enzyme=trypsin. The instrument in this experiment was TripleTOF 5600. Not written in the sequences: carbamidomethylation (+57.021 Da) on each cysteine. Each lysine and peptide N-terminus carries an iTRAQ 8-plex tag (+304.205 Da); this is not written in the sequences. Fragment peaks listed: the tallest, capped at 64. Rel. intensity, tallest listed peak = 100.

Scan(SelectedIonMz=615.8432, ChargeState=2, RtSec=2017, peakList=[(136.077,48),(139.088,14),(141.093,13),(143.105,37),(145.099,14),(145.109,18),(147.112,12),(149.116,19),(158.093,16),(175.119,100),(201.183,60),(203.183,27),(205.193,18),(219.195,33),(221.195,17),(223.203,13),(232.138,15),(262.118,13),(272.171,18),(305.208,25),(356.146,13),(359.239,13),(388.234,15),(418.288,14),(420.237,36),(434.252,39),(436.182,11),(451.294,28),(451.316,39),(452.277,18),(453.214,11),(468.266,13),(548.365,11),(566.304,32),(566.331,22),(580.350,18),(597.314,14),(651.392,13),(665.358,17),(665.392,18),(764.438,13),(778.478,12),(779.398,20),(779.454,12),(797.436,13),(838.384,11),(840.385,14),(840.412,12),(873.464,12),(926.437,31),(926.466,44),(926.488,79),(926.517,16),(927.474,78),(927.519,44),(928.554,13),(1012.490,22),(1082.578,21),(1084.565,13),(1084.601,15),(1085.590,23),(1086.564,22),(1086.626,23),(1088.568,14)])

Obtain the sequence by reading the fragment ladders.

Neutral precursor mass: 1229.672 Da, from m/z 615.8432 at charge 2+.

y series, C-terminal end first, starting from the mass of water plus a proton (19.018):
y1 175.119: +156.101 = R
y3 453.214: +278.095 = perhaps D + Y, or F + M, or M + M(+15.99) (order unknown)
y4 566.304: +113.090 = L/I
y5 665.358: +99.054 = V
y6 779.398: +114.040 = N
Going from the last y ion to the whole peptide (MH+): 451.28 = F with the terminal +304.21

b ions: N-terminus first, starting mass one proton (1.007):
b1 452.277: +451.270 = F with the terminal +304.21
b2 566.331: +114.054 = N
b3 665.392: +99.061 = V
b4 778.478: +113.086 = L/I
What is left from the last b ion to MH+ less water: 434.19 = a gap, left open

Putting the steps together: FNVL{278.095}R. This is not a full sequence. Read L as L or I.

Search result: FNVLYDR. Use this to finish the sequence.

YD accounts for the 278.095 gap (calc. 278.090).
Calculated mass 1229.671 Da; observed 1229.672 Da.

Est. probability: 99%
Identified fragments: 175.119 [y1] | 453.214 [y3] | 566.304 [y4] | 665.358 [y5] | 779.398 [y6] | 452.277 [b1] | 566.331 [b2] | 665.392 [b3] | 778.478 [b4] | 158.093 [y1-NH3] | 436.182 [y3-NH3] | 136.077 [immonium Y]